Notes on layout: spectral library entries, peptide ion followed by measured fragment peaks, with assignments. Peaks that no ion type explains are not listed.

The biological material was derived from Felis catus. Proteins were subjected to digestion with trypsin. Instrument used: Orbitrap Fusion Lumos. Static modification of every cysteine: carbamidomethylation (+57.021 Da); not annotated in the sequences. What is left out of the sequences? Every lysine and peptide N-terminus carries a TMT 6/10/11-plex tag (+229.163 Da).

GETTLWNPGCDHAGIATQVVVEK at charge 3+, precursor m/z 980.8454
230.17 [69.3] tag ion
376.28 [38.4] y_1
505.32 [37.7] y_2
604.38 [48.7] y_3
618.33 [36.6] b_4
731.41 [100.0] b_5
802.53 [63.4] y_5
863.40 [50.8] b_14^2
917.49 [48.5] b_6
930.58 [32.2] y_6
1031.54 [89.4] b_7
1102.66 [55.7] y_8
1272.77 [52.5] y_10
Confidence: 0.99

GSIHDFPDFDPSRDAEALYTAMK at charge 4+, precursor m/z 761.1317
104.05 [11.7] immonium M
110.07 [27.1] immonium H
120.08 [25.2] immonium F
136.08 [25.5] immonium Y
213.09 [14.3] internal PD
230.17 [33.6] tag ion
312.69 [21.3] b_4^2
370.20 [100.0] b_5^2
374.22 [13.6] b_2
376.28 [56.9] y_1
443.74 [11.8] b_6^2
459.31 [13.8] a_3
475.18 [6.6] internal DFPD
487.31 [49.7] b_3
507.32 [48.4] y_2
549.77 [7.2] b_8^2
624.37 [6.4] b_4
656.30 [9.2] internal PSRDAE
679.40 [33.8] y_4
696.32 [6.0] b_17^3
739.39 [31.4] b_5
841.44 [46.4] y_13^2
886.46 [15.7] b_6
972.49 [10.3] y_15^2
1008.47 [18.0] b_16^2
1043.99 [19.7] b_17^2
1078.53 [27.3] y_17^2
1098.54 [7.9] b_8
1100.53 [7.3] b_18^2
1101.03 [11.8] b_18^2 M+1
1360.64 [15.0] b_10
Confidence: 0.99